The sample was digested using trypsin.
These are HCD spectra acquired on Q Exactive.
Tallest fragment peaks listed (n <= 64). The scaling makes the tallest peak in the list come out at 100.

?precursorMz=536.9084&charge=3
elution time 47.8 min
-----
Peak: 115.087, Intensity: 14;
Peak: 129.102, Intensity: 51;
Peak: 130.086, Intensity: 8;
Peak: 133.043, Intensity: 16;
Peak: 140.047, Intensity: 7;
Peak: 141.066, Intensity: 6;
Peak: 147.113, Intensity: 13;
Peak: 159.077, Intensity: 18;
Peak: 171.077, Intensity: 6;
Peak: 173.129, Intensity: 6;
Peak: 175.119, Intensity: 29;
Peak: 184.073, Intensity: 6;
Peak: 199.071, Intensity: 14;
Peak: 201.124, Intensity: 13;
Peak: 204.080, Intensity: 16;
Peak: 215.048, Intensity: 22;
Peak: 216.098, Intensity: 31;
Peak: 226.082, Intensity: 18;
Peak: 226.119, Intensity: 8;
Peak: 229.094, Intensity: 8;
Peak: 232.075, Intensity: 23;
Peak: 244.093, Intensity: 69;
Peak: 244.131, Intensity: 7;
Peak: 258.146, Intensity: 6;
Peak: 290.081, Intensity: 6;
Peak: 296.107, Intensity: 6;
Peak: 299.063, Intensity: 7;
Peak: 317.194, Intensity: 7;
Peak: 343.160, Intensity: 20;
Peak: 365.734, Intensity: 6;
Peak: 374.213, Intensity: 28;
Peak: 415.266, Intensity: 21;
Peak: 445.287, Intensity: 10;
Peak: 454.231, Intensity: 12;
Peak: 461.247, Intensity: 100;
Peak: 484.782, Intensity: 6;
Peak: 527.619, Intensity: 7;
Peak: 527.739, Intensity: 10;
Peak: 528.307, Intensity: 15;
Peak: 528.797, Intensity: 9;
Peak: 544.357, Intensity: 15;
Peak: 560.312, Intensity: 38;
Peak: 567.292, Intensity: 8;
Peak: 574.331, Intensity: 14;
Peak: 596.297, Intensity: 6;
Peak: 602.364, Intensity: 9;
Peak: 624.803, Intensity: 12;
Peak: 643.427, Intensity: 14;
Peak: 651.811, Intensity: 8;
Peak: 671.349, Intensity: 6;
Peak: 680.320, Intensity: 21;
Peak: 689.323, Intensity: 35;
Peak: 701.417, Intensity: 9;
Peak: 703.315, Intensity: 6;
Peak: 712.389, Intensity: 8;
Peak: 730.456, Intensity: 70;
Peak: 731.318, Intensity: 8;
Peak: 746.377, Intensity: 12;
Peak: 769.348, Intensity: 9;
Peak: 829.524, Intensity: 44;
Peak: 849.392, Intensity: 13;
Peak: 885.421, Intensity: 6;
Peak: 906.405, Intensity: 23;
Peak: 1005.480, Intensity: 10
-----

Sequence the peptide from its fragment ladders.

The neutral mass calculated from the precursor m/z 536.9084 and charge 3+ is 1607.703 Da.

y series, C-terminal end first, starting from the mass of water plus a proton (19.018):
y1 175.119: +156.101 = R
y3 317.194: +142.075 = tentatively A + A
y4 374.213: +57.019 = G
y5 461.247: +87.034 = S
y6 560.312: +99.065 = V
y7 746.377: +186.065 = E(+57.02)
y8 906.405: +160.028 = C(+57.02)
y9 1005.480: +99.075 = V
Gap between the last y ion and the whole peptide (MH+): 603.23 = a stretch that the mass alone does not identify

The b series goes from the N-terminus, and its starting value is a proton (1.007):
b2 232.075: +231.068 = a gap that fits A + C(+57.02) (order open)
b? 703.315: +471.240 = a stretch that the mass alone does not identify

b 232.075 plus y 1005.480 differs from the neutral mass plus two protons by 372.16 = tentatively W + W

Together the steps give {231.068}{372.16}VC[Carbamidomethyl]E[Carbamidomethyl]VSG{142.075}R, with each open stretch written as its mass.

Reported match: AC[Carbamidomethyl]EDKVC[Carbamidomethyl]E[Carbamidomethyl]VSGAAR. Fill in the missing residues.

The gap of 231.068 is AC[Carbamidomethyl], calculated 231.068.
The gap of 372.16 is EDK, calculated 372.164.
The gap of 142.075 is AA, calculated 142.074.
Whole peptide: calculated 1607.703 Da, measured 1607.703.

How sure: highly likely
Peak assignments:
175.119,y1 +R
317.194,y3 +AA
374.213,y4 +G
461.247,y5 +S
560.312,y6 +V
746.377,y7 +E[Carbamidomethyl]
906.405,y8 +C[Carbamidomethyl]
1005.480,y9 +V
567.292,y10 2+ +K
624.803,y11 2+ +D
689.323,y12 2+ +E
769.348,y13 2+ +C[Carbamidomethyl]
232.075,b2 +AC[Carbamidomethyl]
703.315,b6
680.320,y12-H2O 2+
204.080,a2
216.098,internal SGA
226.119,internal VSG-H2O
244.131,internal VSG
133.043,Imm-C(cam)